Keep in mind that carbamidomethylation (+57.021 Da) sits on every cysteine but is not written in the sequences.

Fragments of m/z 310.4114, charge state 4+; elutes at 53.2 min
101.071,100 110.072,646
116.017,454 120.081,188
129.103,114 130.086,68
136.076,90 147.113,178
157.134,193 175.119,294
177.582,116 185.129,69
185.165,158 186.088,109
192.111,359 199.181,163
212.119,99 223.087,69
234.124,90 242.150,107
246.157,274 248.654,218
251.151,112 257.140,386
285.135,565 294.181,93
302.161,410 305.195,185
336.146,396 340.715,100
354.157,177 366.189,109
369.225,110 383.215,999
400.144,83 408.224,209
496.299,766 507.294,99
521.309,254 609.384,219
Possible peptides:
1. HFCGGALIHAR (99%)
PTMs: only the fixed ones
Precursor error: +2.1 ppm
Matched intensity: 64%
Bond coverage: 9 of 10
Precursor neutral mass: 1237.616 Da
Order not fixed by the main ion series: H1-F2
Fragment assignments:
101.071,100 [unassigned] 110.072,646 [immonium H]
116.017,454 [unassigned] 120.081,188 [immonium F]
129.103,114 [unassigned] 130.086,68 [unassigned]
136.076,90 [unassigned] 147.113,178 [unassigned]
157.134,193 [int. AL-CO] 175.119,294 [y1]
177.582,116 [unassigned] 185.129,69 [int. AL]
185.165,158 [unassigned] 186.088,109 [int. GGA]
192.111,359 [y3^2] 199.181,163 [unassigned]
212.119,99 [unassigned] 223.087,69 [b3^2]
234.124,90 [unassigned] 242.150,107 [int. GAL]
246.157,274 [y2] 248.654,218 [y4^2]
251.151,112 [int. IH] 257.140,386 [a2]
285.135,565 [b2] 294.181,93 [unassigned]
302.161,410 [unassigned] 305.195,185 [y5^2]
336.146,396 [unassigned] 340.715,100 [y6^2]
354.157,177 [unassigned] 366.189,109 [y3-NH3]
369.225,110 [y7^2] 383.215,999 [y3]
400.144,83 [unassigned] 408.224,209 [unassigned]
496.299,766 [y4] 507.294,99 [unassigned]
521.309,254 [unassigned] 609.384,219 [y5]

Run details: Sample species: Homo sapiens. Recorded for this sample: material: stimulated saliva; extract: LysC and trypsin digest; method: nano-LC C18 reversed phase, Q Exactive HF, top12 DDA HCD. Enzyme: trypsin. Fragment ions were generated by HCD.